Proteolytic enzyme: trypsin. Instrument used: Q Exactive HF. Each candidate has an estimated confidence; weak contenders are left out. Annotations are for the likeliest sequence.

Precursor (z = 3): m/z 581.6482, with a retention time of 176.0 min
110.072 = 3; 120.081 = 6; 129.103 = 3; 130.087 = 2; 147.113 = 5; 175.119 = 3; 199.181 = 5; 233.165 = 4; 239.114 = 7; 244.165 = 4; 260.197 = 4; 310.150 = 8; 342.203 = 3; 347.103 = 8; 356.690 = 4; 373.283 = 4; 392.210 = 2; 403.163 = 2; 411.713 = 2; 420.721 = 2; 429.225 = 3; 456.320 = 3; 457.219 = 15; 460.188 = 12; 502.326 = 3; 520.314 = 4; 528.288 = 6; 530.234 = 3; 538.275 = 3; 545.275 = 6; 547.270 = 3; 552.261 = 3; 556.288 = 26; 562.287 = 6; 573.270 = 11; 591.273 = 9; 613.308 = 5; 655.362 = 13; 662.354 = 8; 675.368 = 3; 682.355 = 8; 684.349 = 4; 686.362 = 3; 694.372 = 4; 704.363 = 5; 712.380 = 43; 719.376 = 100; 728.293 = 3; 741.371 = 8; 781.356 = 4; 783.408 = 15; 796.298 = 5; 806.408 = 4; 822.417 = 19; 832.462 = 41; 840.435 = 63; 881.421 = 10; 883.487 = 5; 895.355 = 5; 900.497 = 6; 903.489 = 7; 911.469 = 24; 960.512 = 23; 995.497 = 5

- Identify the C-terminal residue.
  K (lysine).

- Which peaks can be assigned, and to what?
  147.113,y1 +K
260.197,y2 +L
373.283,y3 +L
502.326,y4 +E
662.354,y5 +C[+57.0215]
719.376,y6 +G
832.462,y7 +L
903.489,y8 +A
960.512,y9 +G
239.114,b2 +TH
310.150,b3 +A
457.219,b4 +F
556.288,b5 +V
655.362,b6 +V
712.380,b7 +G
356.690,b7^2+
783.408,b8 +A
392.210,b8^2+
840.435,b9 +G
420.721,b9^2+
911.469,b10 +A
129.103,y1-18
130.087,y1-17
538.275,b5-18
694.372,b7-18
822.417,b9-18
411.713,b9-18^2+
429.225,a4
347.103,GC[+57.0215]E internal
403.163,C[+57.0215]EL internal
460.188,LGC[+57.0215]E internal
110.072,imm. H
120.081,imm. F

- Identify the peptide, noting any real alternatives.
  THAFVVGAGALGC[+57.0215]ELLK [confident, 99%]

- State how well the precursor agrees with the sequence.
  Theory gives m/z 581.6468; the error is then +2.4 ppm.

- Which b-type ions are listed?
  b2, b3, b4, b5, b6, b7, b8, b9 and b10.

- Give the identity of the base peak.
  Peak at m/z 719.376, assigned y6: the last 6 residues (GCELLK), charge 1+.

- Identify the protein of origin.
  E1 ubiquitin-activating enzyme (TGVEG_290290, V4ZP46, Toxoplasma gondii), residues 468 to 484 (not unique: other genes encoding it, 1).